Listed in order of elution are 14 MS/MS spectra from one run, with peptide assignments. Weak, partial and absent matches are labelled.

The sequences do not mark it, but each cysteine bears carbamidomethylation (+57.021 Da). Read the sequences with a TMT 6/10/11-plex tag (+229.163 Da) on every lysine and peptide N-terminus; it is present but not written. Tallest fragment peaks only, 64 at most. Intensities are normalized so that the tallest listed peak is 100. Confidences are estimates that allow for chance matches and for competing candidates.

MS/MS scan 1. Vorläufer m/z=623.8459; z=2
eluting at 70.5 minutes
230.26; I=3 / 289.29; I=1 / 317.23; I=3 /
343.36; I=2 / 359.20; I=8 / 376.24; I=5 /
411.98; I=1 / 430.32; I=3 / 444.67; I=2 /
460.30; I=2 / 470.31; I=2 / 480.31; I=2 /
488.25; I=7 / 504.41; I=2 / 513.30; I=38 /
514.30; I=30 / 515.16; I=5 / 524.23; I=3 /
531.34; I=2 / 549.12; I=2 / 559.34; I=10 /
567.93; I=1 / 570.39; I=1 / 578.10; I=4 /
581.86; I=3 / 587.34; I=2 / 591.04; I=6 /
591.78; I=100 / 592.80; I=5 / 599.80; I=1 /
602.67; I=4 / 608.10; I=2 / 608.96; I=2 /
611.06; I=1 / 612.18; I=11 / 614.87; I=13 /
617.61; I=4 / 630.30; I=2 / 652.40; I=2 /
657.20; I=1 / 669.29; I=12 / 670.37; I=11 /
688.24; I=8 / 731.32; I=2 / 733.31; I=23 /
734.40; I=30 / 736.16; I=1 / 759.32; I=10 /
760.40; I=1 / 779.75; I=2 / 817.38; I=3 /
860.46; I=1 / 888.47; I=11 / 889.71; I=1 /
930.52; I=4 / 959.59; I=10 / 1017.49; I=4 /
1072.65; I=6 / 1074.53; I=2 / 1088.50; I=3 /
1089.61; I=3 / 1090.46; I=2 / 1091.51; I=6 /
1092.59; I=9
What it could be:
1. SIEAEEALR | 99%
Molecular formula: C50[13C]4H92N13[15N]O19
Mass error: +0.4 ppm
Bond coverage: 8 of 8
Protein match: Narbonolide/10-deoxymethynolide synthase PikA1 (PAPYR_8948, A0ABQ8U9J5)
Residues: 6564-6572
Cleavage: one end was not made by the enzyme
Ions assigned:
b(1): 317.23
y(3): 359.20
b(2): 430.32
y(4): 488.25
b(3): 559.34
precursor-H2O(2+): 614.87
b(4): 630.30
b(5): 759.32
b(5)+i: 760.40
y(7): 817.38
b(6): 888.47
y(8): 930.52
b(7): 959.59
b(8): 1072.65

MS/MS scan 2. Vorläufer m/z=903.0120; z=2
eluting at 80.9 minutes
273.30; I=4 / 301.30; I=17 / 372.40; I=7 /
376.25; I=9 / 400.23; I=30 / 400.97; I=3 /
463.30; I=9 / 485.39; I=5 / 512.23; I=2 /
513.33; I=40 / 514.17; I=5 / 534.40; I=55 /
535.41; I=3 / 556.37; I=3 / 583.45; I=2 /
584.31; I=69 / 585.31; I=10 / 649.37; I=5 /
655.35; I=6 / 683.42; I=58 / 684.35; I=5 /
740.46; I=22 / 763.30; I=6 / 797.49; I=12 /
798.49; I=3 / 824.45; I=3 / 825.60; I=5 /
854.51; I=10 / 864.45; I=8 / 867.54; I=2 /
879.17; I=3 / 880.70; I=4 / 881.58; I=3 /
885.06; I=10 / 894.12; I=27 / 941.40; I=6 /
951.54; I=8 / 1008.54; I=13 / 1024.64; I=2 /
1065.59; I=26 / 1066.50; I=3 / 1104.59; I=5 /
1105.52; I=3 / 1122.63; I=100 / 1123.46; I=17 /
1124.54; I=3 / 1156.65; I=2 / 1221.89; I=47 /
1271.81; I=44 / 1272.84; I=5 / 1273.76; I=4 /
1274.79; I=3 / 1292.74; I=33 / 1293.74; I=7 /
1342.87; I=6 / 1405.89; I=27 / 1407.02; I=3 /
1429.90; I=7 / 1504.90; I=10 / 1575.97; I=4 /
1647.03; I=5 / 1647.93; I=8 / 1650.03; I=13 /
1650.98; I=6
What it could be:
1. AVLAVGGGSTNDASK | 99%
Molecular formula: C71[13C]8H135N19[15N]2O26
Mass error: -0.1 ppm
Bond coverage: 14 of 14
Protein match: NADH-dependent butanol dehydrogenase A (PAPYR_276, A0ABQ8UVA6)
Residues: 93-107
Cleavage: one end was not made by the enzyme
Ions assigned:
a(1): 273.30
b(1): 301.30
a(2): 372.40
y(1): 376.25
b(2): 400.23
y(2): 463.30
a(3): 485.39
b(3): 513.33
b(3)+i: 514.17
y(3): 534.40
y(3)+i: 535.41
a(4): 556.37
b(4): 584.31
b(4)+i: 585.31
y(4): 649.37
b(5): 683.42
b(5)+i: 684.35
b(6): 740.46
y(5): 763.30
b(7): 797.49
b(7)+i: 798.49
b(8): 854.51
y(6): 864.45
precursor-H2O(2+): 894.12
b(9): 941.40
y(7): 951.54
y(8): 1008.54
b(10)-H2O: 1024.64
y(9): 1065.59
y(9)+i: 1066.50
y(10)-H2O: 1104.59
y(10): 1122.63
y(10)+i: 1123.46
b(11): 1156.65
y(11): 1221.89
b(12): 1271.81
b(12)+i: 1272.84
y(12): 1292.74
y(12)+i: 1293.74
b(13): 1342.87
y(13): 1405.89
y(13)+i: 1407.02
b(14): 1429.90
y(14): 1504.90

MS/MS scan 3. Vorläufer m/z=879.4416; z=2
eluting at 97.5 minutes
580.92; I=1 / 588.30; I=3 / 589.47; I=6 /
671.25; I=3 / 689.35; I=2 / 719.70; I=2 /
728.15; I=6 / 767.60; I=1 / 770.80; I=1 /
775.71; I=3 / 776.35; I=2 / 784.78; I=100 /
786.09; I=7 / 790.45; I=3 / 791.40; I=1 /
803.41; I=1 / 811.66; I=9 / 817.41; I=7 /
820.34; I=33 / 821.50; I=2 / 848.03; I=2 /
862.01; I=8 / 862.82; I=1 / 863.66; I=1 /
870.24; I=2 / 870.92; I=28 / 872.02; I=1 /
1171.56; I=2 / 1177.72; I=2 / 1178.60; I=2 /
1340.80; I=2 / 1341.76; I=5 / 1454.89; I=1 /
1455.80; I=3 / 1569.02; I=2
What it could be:
1. SGTITTSDNAYNIAT | 90%
Molecular formula: C71[13C]4H121N18[15N]O29
Mass error: +0.2 ppm
Bond coverage: 3 of 14
Cleavage: one end was not made by the enzyme
Ions assigned:
b(4): 588.30
b(5)-H2O: 671.25
b(6): 790.45
b(6)+i: 791.40
b(10): 1177.72

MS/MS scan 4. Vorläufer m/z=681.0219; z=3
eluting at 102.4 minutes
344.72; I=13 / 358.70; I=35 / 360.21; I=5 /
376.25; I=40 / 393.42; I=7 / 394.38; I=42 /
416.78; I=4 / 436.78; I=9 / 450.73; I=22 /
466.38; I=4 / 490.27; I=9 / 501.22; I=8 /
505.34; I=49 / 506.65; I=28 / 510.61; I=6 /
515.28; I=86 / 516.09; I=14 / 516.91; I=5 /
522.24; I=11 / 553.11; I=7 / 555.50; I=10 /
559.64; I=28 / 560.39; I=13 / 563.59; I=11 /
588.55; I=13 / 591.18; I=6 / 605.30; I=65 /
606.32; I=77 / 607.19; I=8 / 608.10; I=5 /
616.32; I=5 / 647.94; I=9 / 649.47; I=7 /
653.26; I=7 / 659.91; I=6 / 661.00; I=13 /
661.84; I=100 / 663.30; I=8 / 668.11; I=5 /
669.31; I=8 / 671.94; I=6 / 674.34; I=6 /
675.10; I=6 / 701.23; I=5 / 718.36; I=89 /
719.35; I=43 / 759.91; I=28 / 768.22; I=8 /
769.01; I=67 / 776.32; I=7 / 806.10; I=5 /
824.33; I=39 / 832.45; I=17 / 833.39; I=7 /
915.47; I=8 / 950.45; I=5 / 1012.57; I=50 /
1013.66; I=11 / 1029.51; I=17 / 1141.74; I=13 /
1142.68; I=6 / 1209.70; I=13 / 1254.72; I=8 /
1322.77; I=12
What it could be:
1. YCPN(deam)GQCVLITEK | 80%
2. YCPNGQ(deam)CVLITEK | 15%
Same sequence; the site is what is uncertain.
Protein match: Uncharacterized protein (PAPYR_3500, A0ABQ8UUQ0)
Residues: 72-84
Ions assigned for the leading candidate:
y(4)(2+): 360.21
y(1): 376.25
y(5)(2+): 416.78
y(6)(2+): 466.38
y(2): 505.34
b(2): 553.11
b(7)(2+): 555.50
b(8)(2+): 605.30
y(3): 606.32
y(3)+i: 607.19
b(9)(2+): 661.84
precursor-H2O(3+): 675.10
b(10)(2+): 718.36
b(11)-H2O(2+): 759.91
b(11)(2+): 769.01
y(5): 832.45
b(6): 950.45
b(8): 1209.70
b(9): 1322.77

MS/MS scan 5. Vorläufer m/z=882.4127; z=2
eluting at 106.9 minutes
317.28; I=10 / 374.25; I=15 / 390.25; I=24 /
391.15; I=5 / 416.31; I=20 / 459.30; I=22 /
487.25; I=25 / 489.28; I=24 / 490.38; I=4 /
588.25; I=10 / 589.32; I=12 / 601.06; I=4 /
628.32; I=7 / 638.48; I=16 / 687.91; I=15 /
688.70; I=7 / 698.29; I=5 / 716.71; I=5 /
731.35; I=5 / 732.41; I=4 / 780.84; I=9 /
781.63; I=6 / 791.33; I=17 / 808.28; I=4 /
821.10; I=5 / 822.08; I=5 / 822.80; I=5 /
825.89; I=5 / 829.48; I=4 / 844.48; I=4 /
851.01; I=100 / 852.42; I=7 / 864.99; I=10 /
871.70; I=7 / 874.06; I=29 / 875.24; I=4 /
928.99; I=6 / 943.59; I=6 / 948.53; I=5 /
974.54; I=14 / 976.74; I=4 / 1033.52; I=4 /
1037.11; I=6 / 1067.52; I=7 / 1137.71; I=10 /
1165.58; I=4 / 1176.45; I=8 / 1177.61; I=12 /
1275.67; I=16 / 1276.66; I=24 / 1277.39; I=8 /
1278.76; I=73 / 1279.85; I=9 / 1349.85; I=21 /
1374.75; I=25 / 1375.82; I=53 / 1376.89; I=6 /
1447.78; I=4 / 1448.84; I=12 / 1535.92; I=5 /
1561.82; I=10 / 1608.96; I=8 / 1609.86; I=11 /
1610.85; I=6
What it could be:
1. SPGEMGCDIVVGEGQ | 99%
Molecular formula: C69[13C]4H119N18[15N]O27S2
Mass error: +2.3 ppm
Bond coverage: 6 of 14
Cleavage: one end was not made by the enzyme
Ions assigned:
b(1): 317.28
y(4): 390.25
y(4)+i: 391.15
y(5): 489.28
y(5)+i: 490.38
y(6): 588.25
b(5): 731.35
b(7): 948.53
y(10): 1033.52
b(9): 1176.45
b(10): 1275.67
y(12)-NH3: 1276.66
b(11): 1374.75
y(14): 1447.78

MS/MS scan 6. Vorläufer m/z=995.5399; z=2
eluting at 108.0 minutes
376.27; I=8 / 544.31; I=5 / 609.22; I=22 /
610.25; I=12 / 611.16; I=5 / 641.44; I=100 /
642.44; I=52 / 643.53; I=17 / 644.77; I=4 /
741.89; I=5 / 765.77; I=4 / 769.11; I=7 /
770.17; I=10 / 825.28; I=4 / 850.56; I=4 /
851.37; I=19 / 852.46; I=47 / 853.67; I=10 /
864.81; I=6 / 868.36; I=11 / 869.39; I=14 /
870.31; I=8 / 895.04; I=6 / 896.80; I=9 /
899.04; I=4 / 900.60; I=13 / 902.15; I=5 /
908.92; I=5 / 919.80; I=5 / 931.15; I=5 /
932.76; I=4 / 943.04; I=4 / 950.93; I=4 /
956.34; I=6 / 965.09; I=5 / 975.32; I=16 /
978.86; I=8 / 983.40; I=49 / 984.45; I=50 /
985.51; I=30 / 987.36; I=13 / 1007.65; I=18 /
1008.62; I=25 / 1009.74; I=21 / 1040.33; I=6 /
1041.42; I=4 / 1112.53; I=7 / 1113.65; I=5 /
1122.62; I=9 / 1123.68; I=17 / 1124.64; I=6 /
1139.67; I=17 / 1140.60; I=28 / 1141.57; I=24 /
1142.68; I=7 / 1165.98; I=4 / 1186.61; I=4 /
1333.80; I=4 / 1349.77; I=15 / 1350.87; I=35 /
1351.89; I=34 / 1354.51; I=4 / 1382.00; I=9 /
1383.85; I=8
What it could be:
1. YTDCVN(deam)GVPLPPAK | 95%
Molecular formula: C84[13C]8H146N18[15N]2O26S
Mass error: +0.3 ppm
Bond coverage: 8 of 13
Protein match: Tyrosine-protein kinase ephrin type A/B receptor-like domain-containing protein (PAPYR_9909, A0ABQ8UAX9)
Residues: 90-103
Ions assigned:
y(1): 376.27
y(3): 544.31
b(3): 609.22
y(4): 641.44
y(4)+i: 642.44
b(5)-H2O: 850.56
y(6): 851.37
b(5): 868.36
b(6): 983.40
precursor-NH3(2+): 987.36
y(8): 1007.65
b(7): 1040.33
b(7)+i: 1041.42
y(9): 1122.62
b(8): 1139.67
b(10): 1349.77
y(11): 1382.00

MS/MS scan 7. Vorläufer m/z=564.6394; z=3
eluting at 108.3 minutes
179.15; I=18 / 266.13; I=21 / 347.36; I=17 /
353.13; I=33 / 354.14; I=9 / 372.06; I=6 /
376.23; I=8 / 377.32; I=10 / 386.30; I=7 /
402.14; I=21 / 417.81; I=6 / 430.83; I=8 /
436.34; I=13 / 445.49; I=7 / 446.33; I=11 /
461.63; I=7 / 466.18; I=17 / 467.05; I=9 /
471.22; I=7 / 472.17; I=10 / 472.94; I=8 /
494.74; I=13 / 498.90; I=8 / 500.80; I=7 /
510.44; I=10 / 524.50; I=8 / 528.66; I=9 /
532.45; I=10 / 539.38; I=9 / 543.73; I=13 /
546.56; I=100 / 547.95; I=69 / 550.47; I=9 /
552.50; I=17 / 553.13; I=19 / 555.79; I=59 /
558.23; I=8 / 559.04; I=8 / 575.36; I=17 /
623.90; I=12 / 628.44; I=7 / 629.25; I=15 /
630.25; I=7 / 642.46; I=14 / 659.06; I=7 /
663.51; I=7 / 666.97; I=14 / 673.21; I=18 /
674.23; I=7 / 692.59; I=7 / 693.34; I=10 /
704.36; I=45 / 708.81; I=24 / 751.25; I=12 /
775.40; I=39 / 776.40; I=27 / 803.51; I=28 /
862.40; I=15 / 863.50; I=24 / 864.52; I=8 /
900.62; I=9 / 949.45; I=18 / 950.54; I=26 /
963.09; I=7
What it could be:
1. MMLVVGQEEVATR | 90%
Molecular formula: C69[13C]4H127N18[15N]O22S2
Mass error: +0.9 ppm
Bond coverage: 6 of 12
Protein match: threonine--tRNA ligase (PAPYR_30, A0ABQ8UUP6)
Residues: 670-682
Cleavage: one end was not made by the enzyme
Ions assigned:
y(3): 347.36
y(6)(2+): 353.13
b(6)(2+): 430.83
y(8)(2+): 445.49
y(4): 446.33
y(9)(2+) or b(7)(2+): 494.74
b(8)-H2O(2+): 550.47
y(5): 575.36
b(9)(2+): 623.90
y(6): 704.36
b(5): 803.51

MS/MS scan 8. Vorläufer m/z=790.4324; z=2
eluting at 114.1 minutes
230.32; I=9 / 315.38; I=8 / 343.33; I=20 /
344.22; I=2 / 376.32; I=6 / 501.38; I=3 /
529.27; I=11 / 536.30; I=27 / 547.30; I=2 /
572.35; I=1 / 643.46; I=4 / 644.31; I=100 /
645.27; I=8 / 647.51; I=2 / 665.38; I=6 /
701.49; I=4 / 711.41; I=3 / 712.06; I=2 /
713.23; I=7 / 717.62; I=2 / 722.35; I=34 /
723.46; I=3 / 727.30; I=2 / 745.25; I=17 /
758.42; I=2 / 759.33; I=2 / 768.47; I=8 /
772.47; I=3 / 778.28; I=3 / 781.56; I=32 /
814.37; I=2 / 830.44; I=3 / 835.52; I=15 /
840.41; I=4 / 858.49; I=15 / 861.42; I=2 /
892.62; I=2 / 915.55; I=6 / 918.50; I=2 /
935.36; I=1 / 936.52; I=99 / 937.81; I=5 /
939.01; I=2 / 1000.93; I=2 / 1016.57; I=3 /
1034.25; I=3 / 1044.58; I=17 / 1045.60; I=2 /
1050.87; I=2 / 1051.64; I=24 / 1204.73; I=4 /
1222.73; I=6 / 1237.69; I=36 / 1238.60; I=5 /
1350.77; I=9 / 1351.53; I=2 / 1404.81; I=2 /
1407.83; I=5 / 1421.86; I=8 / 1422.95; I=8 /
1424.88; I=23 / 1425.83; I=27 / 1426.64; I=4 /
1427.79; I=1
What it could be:
1. LWN(deam)TLGECK | 99%
Molecular formula: C65[13C]8H116N14[15N]2O20S
Mass error: +1.3 ppm
Bond coverage: 8 of 8
Protein match: Guanine nucleotide-binding protein (PAPYR_234, A0ABQ8UVT2)
Residues: 137-145
Ions assigned:
a(1): 315.38
b(1): 343.33
y(1): 376.32
a(2): 501.38
b(2): 529.27
y(2): 536.30
b(3): 644.31
b(3)+i: 645.27
y(3): 665.38
y(4): 722.35
y(4)+i: 723.46
b(4)-H2O: 727.30
b(4): 745.25
precursor-H2O(2+): 781.56
a(5): 830.44
y(5): 835.52
b(5)-H2O: 840.41
b(5): 858.49
b(6): 915.55
y(6)-H2O: 918.50
y(6): 936.52
a(7): 1016.57
b(7): 1044.58
b(7)+i: 1045.60
y(7): 1051.64
b(8): 1204.73
y(8): 1237.69
y(8)+i: 1238.60

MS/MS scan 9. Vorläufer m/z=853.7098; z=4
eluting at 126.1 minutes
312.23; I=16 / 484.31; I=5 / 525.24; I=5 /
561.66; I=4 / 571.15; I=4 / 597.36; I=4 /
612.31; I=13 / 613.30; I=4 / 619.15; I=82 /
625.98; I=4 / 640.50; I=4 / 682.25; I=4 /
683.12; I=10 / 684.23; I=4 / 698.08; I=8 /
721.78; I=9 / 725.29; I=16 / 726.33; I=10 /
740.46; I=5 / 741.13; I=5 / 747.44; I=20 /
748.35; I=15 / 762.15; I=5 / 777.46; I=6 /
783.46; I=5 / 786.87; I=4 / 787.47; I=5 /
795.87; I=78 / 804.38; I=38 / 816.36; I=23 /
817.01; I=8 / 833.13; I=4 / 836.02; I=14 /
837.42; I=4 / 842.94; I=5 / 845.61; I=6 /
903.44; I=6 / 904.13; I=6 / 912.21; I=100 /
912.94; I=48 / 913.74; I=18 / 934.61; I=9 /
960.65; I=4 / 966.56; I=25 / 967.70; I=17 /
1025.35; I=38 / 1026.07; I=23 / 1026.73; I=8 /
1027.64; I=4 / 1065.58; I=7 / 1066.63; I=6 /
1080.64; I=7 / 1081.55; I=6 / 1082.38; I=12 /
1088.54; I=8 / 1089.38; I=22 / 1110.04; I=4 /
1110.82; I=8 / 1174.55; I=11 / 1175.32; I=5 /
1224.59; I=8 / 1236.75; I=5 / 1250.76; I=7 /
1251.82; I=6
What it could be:
1. KLFNCN(deam)GTVITDPELGQVIQLQGDHR | 85%
2. KLFN(deam)CNGTVITDPELGQVIQLQGDHR | 10%
Same sequence; the site is what is uncertain.
Molecular formula: C143[13C]8H245N39[15N]2O46S
Mass error: +2.3 ppm
Bond coverage: 13 of 25
Protein match: Translation initiation factor SUI1 family protein (PAPYR_11317, A0ABQ8U6V9)
Residues: 98-123
Ions assigned for the leading candidate:
y(2): 312.23
y(4): 484.31
y(5): 612.31
y(5)+i: 613.30
b(6)(2+): 619.15
y(11)(2+): 625.98
b(8)(2+): 698.08
y(6): 725.29
y(6)+i: 726.33
y(14)(2+): 795.87
b(10)(2+): 804.38
y(16)(2+): 903.44
b(12)(2+): 912.21
y(8): 966.56
y(8)+i: 967.70
b(14)(2+): 1025.35
y(9): 1065.58
y(9)+i: 1066.63
y(20)(2+): 1088.54
b(16)(2+): 1110.04
b(17)(2+): 1174.55
b(6): 1236.75
y(11): 1250.76
y(11)+i: 1251.82

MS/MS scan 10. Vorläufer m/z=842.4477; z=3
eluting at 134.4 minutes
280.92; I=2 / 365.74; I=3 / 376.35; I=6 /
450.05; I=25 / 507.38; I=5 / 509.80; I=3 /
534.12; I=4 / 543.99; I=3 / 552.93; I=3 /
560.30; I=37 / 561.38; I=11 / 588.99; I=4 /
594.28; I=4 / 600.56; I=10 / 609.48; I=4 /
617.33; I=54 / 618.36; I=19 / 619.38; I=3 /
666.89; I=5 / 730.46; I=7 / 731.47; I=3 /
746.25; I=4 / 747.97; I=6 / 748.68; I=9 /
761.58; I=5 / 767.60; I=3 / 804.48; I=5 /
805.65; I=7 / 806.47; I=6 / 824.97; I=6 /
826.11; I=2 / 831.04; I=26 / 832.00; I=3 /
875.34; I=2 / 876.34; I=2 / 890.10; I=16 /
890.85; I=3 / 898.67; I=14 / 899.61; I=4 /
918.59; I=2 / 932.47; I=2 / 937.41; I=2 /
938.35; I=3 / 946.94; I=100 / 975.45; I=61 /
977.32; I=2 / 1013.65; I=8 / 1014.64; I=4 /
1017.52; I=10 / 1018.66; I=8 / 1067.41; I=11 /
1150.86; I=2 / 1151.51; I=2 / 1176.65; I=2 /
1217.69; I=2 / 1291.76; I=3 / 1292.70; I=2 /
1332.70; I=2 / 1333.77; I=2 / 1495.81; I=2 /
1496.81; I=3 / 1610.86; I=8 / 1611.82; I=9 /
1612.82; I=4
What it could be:
1. ADGSM(ox)LGGVSLDYDPALGPSK at M+1 | 90%
Molecular formula: C104[13C]8H180N24[15N]2O37S
Bond coverage: 6 of 20
Protein match: Dynein intermediate chain 2 (PAPYR_5578, A0ABQ8UHD0)
Residues: 302-322
Ions assigned:
y(5)(2+): 365.74
y(1): 376.35
y(7)(2+): 450.05
y(8)(2+): 507.38
y(3) or b(4): 560.30
y(9)(2+): 588.99
y(4)-NH3: 600.56
y(4) or b(11)(2+): 617.33
y(5): 730.46
y(5)+i: 731.47
y(7): 898.67
y(7)+i: 899.61
y(8): 1013.65
y(8)+i: 1014.64
y(18)-H2O(2+): 1017.52
y(9): 1176.65
y(10): 1291.76
y(10)+i: 1292.70

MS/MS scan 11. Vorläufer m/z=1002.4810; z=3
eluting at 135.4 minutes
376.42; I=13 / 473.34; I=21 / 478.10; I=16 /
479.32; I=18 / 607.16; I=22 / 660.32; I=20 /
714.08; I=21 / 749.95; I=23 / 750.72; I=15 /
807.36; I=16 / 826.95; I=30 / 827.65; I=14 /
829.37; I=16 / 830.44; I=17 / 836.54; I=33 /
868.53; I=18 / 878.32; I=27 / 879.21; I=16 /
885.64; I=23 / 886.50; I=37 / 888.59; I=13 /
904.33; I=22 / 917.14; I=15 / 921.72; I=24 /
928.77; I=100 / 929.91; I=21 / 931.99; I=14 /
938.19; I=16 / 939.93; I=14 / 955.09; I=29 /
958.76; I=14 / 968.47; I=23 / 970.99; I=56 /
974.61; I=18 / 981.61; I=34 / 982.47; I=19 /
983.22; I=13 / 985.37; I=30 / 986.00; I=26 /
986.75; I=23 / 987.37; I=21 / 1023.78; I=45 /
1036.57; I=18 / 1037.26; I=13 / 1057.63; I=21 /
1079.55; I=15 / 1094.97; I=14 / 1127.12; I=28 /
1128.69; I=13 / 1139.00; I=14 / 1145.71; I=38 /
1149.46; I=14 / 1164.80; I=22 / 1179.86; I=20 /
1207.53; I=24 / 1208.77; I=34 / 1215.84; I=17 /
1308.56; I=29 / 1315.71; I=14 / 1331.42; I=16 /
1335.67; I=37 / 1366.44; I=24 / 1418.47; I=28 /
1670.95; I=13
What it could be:
1. VAEETAQVDYYTAQGLTEEAEMATR | 90%
Molecular formula: C125[13C]4H202N31[15N]O48S
Mass error: +1.2 ppm
Bond coverage: 9 of 24
Protein match: Uncharacterized protein (PAPYR_6508, A0ABQ8UHC5)
Residues: 219-243
Cleavage: one end was not made by the enzyme
Ions assigned:
y(4): 478.10
y(5): 607.16
y(6)-H2O: 660.32
y(7): 807.36
b(13)-H2O(2+) or y(15)-H2O(2+): 826.95
b(6): 830.44
b(15)(2+): 928.77
b(16)(2+): 985.37
y(9): 1037.26
b(8): 1057.63
b(19)(2+): 1164.80
y(11): 1207.53
b(10) or y(12): 1335.67
y(15) or b(13): 1670.95

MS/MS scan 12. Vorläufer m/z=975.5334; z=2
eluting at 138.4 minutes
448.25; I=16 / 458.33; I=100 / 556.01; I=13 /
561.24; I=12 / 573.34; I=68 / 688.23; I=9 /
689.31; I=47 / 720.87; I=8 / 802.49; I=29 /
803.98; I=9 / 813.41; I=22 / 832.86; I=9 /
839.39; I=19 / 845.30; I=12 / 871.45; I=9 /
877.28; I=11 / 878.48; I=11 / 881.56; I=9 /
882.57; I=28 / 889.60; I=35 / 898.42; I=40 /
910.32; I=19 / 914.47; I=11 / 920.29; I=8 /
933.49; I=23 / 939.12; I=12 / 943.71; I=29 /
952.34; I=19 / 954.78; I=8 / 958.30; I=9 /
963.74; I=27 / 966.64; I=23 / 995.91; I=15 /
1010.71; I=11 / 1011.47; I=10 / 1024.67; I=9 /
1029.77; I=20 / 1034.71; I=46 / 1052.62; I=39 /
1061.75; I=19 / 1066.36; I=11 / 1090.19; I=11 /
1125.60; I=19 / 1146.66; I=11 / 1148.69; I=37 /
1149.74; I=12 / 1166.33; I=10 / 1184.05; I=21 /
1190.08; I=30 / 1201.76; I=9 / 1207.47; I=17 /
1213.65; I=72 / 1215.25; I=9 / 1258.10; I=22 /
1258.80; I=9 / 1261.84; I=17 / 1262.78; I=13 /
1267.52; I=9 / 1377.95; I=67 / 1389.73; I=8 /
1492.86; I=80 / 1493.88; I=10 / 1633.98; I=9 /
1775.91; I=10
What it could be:
1. SMLQISYPIDN(deam)GIIR | 99%
Molecular formula: C84[13C]4H145N20[15N]O26S
Mass error: +1.4 ppm
Bond coverage: 11 of 14
Protein match: Actin-related protein 2 (PAPYR_10373, A0ABQ8U604)
Residues: 80-94
Ions assigned:
b(2): 448.25
y(4): 458.33
b(3): 561.24
y(5): 573.34
b(4): 689.31
b(5): 802.49
b(6)-H2O: 871.45
y(8)-NH3: 881.56
b(6): 889.60
y(8): 898.42
precursor-H2O(2+): 966.64
a(7): 1024.67
b(7): 1052.62
y(9): 1061.75
y(10): 1148.69
y(11): 1261.84
b(9): 1262.78
b(10): 1377.95
y(12): 1389.73
b(11): 1492.86
b(11)+i: 1493.88
y(14): 1633.98
b(14): 1775.91

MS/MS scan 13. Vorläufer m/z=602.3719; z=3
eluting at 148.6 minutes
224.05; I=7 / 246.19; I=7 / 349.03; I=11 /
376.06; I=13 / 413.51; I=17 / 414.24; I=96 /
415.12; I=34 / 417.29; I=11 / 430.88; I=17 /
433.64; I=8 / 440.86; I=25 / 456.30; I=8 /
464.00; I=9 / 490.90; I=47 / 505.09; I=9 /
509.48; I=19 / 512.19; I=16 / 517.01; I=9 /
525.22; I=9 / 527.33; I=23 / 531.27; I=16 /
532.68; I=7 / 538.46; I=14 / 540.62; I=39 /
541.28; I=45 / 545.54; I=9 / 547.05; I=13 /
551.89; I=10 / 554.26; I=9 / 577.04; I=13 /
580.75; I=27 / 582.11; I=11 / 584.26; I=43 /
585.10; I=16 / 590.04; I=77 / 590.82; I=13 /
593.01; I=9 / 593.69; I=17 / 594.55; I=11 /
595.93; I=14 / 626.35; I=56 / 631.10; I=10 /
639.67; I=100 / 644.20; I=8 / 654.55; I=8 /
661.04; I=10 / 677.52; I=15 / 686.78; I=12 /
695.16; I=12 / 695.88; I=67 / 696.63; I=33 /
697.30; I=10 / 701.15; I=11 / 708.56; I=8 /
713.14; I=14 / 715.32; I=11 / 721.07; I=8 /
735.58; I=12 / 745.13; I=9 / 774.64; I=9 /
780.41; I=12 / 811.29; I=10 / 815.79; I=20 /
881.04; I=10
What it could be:
1. GPGALALAVQAVLPAAR at M+1 | 99%
Molecular formula: C79[13C]4H143N22[15N]O21
Bond coverage: 9 of 16
Protein match: Calpain-type cysteine protease (PAPYR_4919, A0ABQ8UMA2)
Residues: 192-208
Ions assigned:
y(2): 246.19
y(8)(2+): 413.51
y(4): 414.24
y(4)+i: 415.12
b(8)(2+): 440.86
b(4): 512.19
y(5): 527.33
b(11)(2+): 590.04
y(6): 626.35
b(12)(2+): 639.67
b(13)(2+): 695.88
y(7): 697.30
b(16)(2+): 815.79

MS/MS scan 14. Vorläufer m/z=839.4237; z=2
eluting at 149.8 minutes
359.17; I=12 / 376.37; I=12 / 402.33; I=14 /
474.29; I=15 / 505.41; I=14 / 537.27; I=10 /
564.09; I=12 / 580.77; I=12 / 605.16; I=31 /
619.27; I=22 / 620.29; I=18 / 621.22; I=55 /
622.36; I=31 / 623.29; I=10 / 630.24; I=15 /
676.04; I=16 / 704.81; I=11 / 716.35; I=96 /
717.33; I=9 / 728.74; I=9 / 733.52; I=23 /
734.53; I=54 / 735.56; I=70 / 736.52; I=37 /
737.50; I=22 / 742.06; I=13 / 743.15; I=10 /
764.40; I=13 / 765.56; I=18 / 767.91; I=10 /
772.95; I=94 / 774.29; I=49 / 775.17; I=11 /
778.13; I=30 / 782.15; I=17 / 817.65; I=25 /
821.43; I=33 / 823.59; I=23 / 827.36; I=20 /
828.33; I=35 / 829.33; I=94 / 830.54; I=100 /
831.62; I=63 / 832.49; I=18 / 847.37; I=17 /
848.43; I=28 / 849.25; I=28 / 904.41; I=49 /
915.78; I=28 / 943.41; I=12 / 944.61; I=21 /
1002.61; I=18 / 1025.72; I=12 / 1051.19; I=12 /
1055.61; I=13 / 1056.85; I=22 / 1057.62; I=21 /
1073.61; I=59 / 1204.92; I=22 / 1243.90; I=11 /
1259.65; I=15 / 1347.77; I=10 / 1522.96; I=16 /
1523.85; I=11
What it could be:
1. TLGCLPMASVDGLD | 90%
Molecular formula: C68[13C]4H121N16[15N]O24S2
Mass error: +0.7 ppm
Bond coverage: 5 of 13
Protein match: T-complex protein 1 subunit delta (PAPYR_8727, A0ABQ8UA52)
Residues: 319-332
Cleavage: one end was not made by the enzyme
Ions assigned:
y(6): 605.16
y(7): 676.04
b(5): 774.29
b(5)+i: 775.17
precursor-H2O(2+): 830.54
y(9): 904.41
b(7): 1002.61
b(8)-H2O: 1055.61
b(8): 1073.61
b(10): 1259.65
y(13): 1347.77

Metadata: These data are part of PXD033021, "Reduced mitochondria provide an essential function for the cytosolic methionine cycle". The specimen is from Paratrimastix pyriformis. The sample: material: cells; tmt channels: differential centrifugation subcellular fractions (LOPIT). Proteins were digested with trypsin. Fragmentation was carried out by CID, with Orbitrap Fusion as the instrument. Expect fragment mass errors of up to 0.5 m/z.